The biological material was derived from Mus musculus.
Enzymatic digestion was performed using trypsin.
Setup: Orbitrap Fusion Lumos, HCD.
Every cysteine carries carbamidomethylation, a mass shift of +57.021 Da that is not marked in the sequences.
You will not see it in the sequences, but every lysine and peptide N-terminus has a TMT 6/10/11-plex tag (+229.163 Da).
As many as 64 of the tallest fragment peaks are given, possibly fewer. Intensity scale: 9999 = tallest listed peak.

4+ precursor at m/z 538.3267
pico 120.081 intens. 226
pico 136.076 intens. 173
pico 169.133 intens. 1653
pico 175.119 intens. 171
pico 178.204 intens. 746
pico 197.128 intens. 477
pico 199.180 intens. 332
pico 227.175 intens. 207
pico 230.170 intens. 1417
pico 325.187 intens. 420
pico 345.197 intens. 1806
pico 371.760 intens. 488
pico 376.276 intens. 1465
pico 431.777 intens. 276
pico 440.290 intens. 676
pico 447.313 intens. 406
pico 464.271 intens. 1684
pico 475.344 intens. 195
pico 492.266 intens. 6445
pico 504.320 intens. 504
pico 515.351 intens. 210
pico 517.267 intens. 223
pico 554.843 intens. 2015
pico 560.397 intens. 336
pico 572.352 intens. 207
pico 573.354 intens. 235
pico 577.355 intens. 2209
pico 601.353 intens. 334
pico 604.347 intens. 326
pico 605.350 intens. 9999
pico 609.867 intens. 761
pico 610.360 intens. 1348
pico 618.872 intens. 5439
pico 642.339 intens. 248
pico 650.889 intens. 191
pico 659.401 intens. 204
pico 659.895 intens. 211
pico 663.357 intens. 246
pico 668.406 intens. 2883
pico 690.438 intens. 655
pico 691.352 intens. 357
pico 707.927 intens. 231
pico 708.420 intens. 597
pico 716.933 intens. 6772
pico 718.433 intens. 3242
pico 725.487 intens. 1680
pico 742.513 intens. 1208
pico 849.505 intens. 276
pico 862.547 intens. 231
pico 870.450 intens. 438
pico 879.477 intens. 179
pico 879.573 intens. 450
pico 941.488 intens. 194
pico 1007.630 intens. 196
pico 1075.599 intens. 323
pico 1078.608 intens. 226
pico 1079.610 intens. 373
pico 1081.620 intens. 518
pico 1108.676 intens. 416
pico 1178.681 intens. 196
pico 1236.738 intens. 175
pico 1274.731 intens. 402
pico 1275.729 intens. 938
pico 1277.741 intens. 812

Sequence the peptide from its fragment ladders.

Neutral precursor mass: 2149.278 Da, from m/z 538.3267 at charge 4+.

y fragments, read from the C-terminus, starting with one water and one proton (19.018):
y1 376.276: +357.258 = K(+229.16)
y? 742.513: +366.237 = residues left unassigned
y? 879.573: +137.060 = H
y? 1007.630: +128.057 = Q
y? 1108.676: +101.046 = T
y? 1236.738: +128.062 = Q
Last y ion to MH+: 913.55 = residues left unassigned

The b series goes from the N-terminus, and its starting value is a proton (1.007):
b1 345.197: +344.190 = D with the terminal +229.16
b2 492.266: +147.069 = F
b3 605.350: +113.084 = L/I
b4 718.433: +113.083 = L/I

Joining the ladders at b 718.433 and y 1236.738: 196.12 = a gap that may be P + V (this step gives no order)

That gives DFLL{196.12}QTQH{366.237}K; these steps do not settle the rest. Leu and Ile weigh the same, so both are written L.

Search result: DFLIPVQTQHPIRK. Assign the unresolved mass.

PV accounts for the 196.12 gap (calc. 196.121).
PIR accounts for the 366.237 gap (calc. 366.238).
The whole peptide comes to 2149.278 Da, against 2149.278 measured.

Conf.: 0.99
Fragment assignments: 120.08 is immonium F; 169.13 is int. PV-CO; 197.13 is int. PV; 199.18 is int. LI-CO; 227.18 is int. LI; 230.17 is cleaved tag; 325.19 is int. PVQ; 345.20 is b1+; 371.76 is y4++; 376.28 is y1+; 431.78 is y5-NH3++; 440.29 is y5++; 464.27 is a2+; 492.27 is b2+; 504.32 is y6++; 515.35 is y2-NH3+; 554.84 is y7++; 577.36 is a3+; 605.35 is b3+; 609.87 is y8-H2O++; 610.36 is y8-NH3++; 618.87 is y8++; 659.40 is y9-H2O++; 659.90 is y9-NH3++; 668.41 is y9++; 690.44 is a4+; 691.35 is int. PVQTQH; 707.93 is y10-H2O++; 708.42 is y10-NH3++; 716.93 is y10++; 718.43 is b4+; 725.49 is y4-NH3+; 742.51 is y4+; 862.55 is y5-NH3+; 879.57 is y5+; 1007.63 is y6+; 1108.68 is y7+; 1236.74 is y8+